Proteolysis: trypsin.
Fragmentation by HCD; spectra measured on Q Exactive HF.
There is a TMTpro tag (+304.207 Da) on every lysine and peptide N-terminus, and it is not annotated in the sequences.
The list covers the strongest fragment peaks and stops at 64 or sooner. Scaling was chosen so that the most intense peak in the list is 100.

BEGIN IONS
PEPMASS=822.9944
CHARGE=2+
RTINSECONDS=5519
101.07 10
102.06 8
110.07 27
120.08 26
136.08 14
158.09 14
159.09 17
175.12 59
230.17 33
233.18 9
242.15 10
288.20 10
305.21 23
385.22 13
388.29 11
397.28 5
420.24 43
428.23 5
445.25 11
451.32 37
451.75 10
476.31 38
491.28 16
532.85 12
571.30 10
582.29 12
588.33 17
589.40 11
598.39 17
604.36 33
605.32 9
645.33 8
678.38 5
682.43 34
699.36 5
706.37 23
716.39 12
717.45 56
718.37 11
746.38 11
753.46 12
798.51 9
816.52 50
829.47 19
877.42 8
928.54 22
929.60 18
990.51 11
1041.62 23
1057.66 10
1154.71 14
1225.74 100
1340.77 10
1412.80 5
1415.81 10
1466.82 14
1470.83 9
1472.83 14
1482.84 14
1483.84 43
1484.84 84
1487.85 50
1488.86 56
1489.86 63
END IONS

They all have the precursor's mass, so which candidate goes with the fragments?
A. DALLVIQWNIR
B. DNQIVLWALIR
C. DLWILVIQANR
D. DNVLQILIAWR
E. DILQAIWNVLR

A
Matched fragment ions of the b and y series: 16 for A, 4 for B, 3 for C, 3 for D and 4 for E.

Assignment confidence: 99%
Annotated peaks: 1225.74 -> y10; 175.12 -> y1; 717.45 -> b4; 816.52 -> b5; 420.24 -> b1; 604.36 -> b3; 305.21 -> intact tag; 1041.62 -> y8; 928.54 -> y7; 829.47 -> y6; 929.60 -> b6; 159.09 -> immonium W; 588.33 -> y4; 491.28 -> b2; 1154.71 -> y9; 158.09 -> y1-NH3; 385.22 -> y3-NH3; 716.39 -> y5; 571.30 -> y4-NH3; 242.15 -> int(IQ); 288.20 -> y2; 1057.66 -> b7; 101.07 -> immonium Q; 798.51 -> b5-H2O; 397.28 -> int(ALLV); 428.23 -> int(IQW); 699.36 -> y5-NH3